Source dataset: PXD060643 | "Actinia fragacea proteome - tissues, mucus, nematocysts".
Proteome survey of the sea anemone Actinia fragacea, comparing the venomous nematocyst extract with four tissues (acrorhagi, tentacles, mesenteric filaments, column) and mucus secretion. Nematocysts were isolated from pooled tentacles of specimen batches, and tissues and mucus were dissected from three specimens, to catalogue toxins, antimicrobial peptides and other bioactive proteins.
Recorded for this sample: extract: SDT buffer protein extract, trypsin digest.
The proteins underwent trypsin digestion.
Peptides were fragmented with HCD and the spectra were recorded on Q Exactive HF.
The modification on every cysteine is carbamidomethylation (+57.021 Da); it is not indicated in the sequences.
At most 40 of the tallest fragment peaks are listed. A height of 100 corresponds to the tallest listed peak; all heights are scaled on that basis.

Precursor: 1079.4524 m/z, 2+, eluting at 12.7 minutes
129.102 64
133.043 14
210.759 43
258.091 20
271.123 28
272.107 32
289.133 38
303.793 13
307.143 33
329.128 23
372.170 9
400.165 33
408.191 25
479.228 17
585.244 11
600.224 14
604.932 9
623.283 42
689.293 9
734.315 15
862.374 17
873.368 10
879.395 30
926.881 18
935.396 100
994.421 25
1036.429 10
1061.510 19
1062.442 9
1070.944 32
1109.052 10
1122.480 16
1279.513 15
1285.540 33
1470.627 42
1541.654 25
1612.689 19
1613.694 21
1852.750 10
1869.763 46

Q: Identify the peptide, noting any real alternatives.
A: CKPCAAGQYQDQQGSATCK, fairly confident

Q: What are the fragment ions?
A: 935.396 = y17++, 129.102 = y1-H2O, 1869.763 = y17, 1470.627 = y13, 623.283 = y6, 289.133 = b2, 400.165 = int(PCAA), 1285.540 = y11, 307.143 = y2, 1070.944 = parent-NH3++, 272.107 = b2-NH3, 879.395 = y8, 271.123 = b2-H2O, 408.191 = y3, 994.421 = y9, 1541.654 = y14, 329.128 = int(PCA), 1613.694 = y15 M+1, 258.091 = int(PC), 1612.689 = y15, 926.881 = y17-NH3++, 479.228 = y4, 862.374 = y8-NH3, 1122.480 = y10, 734.315 = y7-NH3, 1279.513 = b11, 133.043 = a1, 600.224 = b5-NH3, 585.244 = int(PCAAGQ), 1852.750 = y17-NH3, 873.368 = b8, 1036.429 = b9

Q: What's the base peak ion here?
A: The m/z 935.396 peak is y17++, meaning the last 17 residues (PCAAGQYQDQQGSATCK), charge 2+.

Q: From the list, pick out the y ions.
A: y2, y3, y4, y6, y8, y9, y10, y11, y13, y14, y15 and y17.

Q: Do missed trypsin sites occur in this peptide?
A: No missed sites.